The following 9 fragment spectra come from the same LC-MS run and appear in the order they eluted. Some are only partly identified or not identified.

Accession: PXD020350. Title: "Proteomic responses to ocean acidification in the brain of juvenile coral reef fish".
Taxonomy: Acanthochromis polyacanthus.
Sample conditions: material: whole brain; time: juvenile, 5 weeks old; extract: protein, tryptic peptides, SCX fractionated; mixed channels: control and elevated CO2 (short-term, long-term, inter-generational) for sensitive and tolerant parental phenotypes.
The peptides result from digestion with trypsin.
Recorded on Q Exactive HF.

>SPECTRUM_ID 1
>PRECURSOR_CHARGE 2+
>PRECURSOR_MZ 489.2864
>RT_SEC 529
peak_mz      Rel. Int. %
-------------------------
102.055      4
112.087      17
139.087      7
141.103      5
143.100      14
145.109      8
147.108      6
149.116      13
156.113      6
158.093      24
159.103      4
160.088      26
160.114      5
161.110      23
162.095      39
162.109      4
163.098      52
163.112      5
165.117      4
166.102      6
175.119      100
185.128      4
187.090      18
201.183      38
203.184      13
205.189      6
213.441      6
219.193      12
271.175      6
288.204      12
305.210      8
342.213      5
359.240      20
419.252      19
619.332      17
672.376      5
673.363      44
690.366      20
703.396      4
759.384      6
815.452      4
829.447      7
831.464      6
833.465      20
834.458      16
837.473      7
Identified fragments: 175.119 y(1) | 288.204 y(2) | 359.240 y(3) | 619.332 b(4) | 690.366 b(5) | 158.093 y(1)-NH3 | 271.175 y(2)-NH3 | 342.213 y(3)-NH3 | 112.087 immonium R-NH3 | 305.210 whole tag
Peptide call: [iTRAQ8plex]-GDAAALR
Match probability: 35%
Could also be: n/a

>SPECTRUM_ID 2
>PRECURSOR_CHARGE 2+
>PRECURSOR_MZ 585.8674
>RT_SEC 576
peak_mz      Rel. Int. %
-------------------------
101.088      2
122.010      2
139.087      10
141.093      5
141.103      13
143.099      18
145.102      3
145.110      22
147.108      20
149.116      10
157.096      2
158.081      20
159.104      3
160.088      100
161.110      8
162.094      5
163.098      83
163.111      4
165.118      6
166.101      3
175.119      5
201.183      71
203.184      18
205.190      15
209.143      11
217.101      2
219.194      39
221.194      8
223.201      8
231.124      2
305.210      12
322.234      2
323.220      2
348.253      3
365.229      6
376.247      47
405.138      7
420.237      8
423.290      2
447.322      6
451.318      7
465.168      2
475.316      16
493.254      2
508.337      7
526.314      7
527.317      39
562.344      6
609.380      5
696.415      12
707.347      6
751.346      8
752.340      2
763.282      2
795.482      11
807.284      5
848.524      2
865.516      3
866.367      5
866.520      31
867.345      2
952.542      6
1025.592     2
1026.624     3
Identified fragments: nothing assigned
Peptide call: no peptide assigned

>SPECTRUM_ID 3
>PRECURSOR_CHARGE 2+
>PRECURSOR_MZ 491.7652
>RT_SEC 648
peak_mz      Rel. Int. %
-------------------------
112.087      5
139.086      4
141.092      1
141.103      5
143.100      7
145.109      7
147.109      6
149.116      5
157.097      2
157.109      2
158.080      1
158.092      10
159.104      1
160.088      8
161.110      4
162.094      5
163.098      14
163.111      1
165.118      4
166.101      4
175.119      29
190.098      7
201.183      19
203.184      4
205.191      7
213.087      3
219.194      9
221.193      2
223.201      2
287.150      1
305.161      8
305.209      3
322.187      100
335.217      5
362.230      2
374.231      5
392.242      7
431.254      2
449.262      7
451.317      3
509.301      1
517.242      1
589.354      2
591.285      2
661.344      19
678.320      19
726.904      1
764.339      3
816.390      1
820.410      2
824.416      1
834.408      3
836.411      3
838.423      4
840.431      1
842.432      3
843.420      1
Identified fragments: nothing assigned
Peptide call: unknown

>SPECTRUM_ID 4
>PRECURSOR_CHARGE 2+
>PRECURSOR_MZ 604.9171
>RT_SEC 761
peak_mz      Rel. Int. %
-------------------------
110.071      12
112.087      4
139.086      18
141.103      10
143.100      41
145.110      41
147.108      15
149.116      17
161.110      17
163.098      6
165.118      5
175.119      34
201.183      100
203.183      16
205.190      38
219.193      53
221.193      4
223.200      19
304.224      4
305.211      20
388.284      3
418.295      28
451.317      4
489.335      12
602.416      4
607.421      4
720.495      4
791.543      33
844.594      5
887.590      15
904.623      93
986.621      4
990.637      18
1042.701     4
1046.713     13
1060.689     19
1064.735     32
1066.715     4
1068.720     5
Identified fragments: nothing assigned
Peptide call: no peptide assigned

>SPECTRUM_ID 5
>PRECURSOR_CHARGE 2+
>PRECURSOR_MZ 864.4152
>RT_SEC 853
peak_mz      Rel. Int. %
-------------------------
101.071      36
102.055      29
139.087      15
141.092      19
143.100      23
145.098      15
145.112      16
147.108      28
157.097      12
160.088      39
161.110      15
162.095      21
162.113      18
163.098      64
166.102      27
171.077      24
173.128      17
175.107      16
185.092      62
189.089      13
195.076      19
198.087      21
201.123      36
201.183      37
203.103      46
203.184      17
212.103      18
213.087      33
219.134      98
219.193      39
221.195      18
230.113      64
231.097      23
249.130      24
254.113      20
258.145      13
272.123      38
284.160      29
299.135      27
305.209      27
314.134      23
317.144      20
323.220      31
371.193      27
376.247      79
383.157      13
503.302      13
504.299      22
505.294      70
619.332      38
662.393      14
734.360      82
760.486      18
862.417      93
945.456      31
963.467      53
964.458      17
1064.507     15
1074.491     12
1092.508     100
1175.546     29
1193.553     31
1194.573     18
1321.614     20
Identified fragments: nothing assigned
Peptide call: unknown

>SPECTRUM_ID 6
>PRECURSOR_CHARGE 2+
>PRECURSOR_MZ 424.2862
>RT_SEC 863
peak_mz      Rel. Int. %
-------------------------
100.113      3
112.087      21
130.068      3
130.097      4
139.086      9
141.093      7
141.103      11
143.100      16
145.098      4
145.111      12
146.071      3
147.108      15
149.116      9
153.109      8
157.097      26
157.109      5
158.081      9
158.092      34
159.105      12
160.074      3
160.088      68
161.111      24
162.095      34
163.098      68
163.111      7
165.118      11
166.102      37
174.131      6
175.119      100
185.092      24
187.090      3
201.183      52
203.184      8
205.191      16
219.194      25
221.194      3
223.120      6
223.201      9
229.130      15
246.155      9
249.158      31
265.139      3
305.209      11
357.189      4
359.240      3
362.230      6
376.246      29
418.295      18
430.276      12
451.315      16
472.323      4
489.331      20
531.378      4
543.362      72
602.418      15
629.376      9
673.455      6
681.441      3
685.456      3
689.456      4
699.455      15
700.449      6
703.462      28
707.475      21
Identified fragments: nothing assigned
Peptide call: unassigned

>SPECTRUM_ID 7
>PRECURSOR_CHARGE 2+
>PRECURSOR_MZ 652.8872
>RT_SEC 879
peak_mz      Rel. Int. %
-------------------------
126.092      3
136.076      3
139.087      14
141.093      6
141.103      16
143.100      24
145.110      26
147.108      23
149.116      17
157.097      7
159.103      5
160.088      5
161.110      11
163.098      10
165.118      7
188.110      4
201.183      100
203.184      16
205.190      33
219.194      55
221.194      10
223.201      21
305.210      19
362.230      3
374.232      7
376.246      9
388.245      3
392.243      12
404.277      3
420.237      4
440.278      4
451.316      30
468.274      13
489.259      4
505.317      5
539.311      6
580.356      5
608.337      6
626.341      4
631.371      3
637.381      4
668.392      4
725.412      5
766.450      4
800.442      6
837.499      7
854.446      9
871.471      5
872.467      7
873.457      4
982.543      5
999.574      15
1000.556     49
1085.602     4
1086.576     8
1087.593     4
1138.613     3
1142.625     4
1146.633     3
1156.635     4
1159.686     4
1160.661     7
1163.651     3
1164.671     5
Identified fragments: nothing assigned
Peptide call: no reliable match

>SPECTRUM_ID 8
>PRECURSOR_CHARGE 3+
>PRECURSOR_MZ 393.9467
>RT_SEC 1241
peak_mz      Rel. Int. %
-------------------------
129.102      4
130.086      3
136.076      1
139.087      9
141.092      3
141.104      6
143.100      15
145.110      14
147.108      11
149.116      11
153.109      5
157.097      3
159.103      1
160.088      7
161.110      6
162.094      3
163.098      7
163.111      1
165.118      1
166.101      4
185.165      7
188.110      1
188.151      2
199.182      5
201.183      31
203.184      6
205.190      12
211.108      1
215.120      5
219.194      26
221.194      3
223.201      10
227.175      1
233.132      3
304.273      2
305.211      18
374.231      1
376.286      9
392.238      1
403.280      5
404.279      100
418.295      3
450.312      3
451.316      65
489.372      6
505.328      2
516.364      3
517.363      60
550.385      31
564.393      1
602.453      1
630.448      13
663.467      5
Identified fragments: nothing assigned
Peptide call: unidentified

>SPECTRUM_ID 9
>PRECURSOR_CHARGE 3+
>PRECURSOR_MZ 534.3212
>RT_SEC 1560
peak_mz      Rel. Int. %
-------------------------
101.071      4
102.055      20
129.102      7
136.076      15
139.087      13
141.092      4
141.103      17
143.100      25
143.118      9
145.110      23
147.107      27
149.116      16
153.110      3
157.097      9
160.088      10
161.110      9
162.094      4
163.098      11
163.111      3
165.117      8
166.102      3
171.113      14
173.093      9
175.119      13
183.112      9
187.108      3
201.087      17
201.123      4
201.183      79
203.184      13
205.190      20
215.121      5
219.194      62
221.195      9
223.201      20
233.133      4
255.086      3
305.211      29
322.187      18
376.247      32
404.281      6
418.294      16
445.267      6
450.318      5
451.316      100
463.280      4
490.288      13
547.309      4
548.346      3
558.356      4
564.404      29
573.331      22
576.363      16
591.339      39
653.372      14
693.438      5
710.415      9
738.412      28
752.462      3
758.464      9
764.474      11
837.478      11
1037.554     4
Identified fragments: nothing assigned
Peptide call: none found